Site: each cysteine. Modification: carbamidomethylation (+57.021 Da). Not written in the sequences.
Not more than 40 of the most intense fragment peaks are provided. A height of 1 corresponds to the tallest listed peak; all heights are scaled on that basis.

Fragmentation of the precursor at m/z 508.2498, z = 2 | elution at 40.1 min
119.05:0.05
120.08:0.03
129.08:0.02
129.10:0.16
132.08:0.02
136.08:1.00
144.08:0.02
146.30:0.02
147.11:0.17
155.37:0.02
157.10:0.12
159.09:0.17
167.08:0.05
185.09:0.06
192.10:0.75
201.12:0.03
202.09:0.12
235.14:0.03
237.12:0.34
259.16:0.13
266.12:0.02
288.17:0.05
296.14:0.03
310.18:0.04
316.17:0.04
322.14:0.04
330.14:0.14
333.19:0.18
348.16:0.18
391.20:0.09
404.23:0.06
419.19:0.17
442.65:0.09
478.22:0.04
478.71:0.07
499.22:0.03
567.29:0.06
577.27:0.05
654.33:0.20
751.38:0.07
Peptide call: YTPSYAWK
Conf.: confident
Next best: none
Theoretical neutral mass: 1014.4811 Da; Mass error: +3.9 ppm; Matched intensity: 65%; Bond coverage: 6 of 7; Observed mass: 1014.485 Da
Marked peaks:
129.10 → y1-H2O+
136.08 → Y immonium
147.11 → y1+
157.10 → int. PS-CO
159.09 → W immonium
167.08 → int. PS-H2O
185.09 → int. PS
237.12 → a2+
316.17 → y2-NH3+
322.14 → int. SYA
330.14 → int. PSY-H2O
333.19 → y2+
348.16 → int. PSY
404.23 → y3+
419.19 → int. PSYA
567.29 → y4+
654.33 → y5+
751.38 → y6+

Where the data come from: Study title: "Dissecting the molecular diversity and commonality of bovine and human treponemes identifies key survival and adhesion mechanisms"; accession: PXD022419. Experimental condition: material: cell pellet. Digestion of the proteins employed trypsin. Spectra were acquired on Q Exactive.